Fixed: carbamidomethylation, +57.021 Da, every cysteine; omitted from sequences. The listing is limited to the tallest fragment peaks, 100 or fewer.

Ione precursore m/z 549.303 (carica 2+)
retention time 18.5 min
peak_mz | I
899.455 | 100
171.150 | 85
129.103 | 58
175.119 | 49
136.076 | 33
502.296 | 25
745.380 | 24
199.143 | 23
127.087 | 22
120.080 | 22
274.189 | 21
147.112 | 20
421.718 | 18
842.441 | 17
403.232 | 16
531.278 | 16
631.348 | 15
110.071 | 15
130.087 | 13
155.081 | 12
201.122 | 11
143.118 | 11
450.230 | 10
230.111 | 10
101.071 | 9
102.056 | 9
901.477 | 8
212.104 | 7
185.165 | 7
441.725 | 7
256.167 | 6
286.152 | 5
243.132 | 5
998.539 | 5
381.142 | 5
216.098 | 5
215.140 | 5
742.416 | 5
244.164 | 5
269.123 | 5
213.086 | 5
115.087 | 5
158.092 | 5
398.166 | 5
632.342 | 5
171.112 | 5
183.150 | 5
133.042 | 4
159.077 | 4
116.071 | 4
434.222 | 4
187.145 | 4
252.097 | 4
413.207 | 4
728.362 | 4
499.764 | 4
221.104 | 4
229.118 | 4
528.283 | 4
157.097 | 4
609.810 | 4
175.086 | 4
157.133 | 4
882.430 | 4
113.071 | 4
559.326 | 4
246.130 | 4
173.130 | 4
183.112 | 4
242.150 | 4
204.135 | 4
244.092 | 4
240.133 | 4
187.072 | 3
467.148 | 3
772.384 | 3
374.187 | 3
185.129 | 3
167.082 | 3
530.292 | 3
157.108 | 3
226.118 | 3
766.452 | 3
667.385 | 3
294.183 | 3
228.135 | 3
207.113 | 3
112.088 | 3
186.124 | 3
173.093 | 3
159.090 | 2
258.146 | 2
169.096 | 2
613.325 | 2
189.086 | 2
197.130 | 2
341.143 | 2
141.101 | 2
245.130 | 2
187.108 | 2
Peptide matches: {"VVGPNEVEVR": "very strong, 99%"}
Chemical formula: C47H80N14O16; Calculated mass: 1096.5877 Da; Bonds covered: 9 of 9; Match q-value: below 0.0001; Neutral mass: 1096.591 Da
Identified fragments: 899.455 = y8; 171.150 = a2; 129.103 = int(VG-CO); 175.119 = y1; 502.296 = y4; 745.380 = y6; 199.143 = b2; 127.087 = int(GP-CO); 274.189 = y2; 421.718 = y7++; 842.441 = y7; 403.232 = y3; 631.348 = y5; 155.081 = int(GP); 201.122 = int(EV-CO); 450.230 = y8++; 102.056 = imm(E); 212.104 = int(PN); 441.725 = y8-NH3++; 256.167 = b3; 998.539 = y9; 216.098 = int(NE-CO); 269.123 = int(GPN); 158.092 = y1-NH3; 398.166 = int(GPNE); 413.207 = y7-NH3++; 728.362 = y6-NH3; 499.764 = y9++; 229.118 = int(EV); 157.097 = int(VG); 882.430 = y8-NH3; 244.092 = int(NE); 157.108 = y1-H2O; 112.088 = imm(R-NH3); 613.325 = y5-H2O; 341.143 = int(PNE)

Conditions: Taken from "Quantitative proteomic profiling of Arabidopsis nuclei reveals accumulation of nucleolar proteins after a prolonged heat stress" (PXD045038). Species: Arabidopsis thaliana. The sample: strain: Col-0; material: seedling nuclei; time: 15-day-old seedlings; medium: MS medium with 1% sucrose; extract: nuclear protein extract. Digestion was done with trypsin. Acquired on Q Exactive Plus.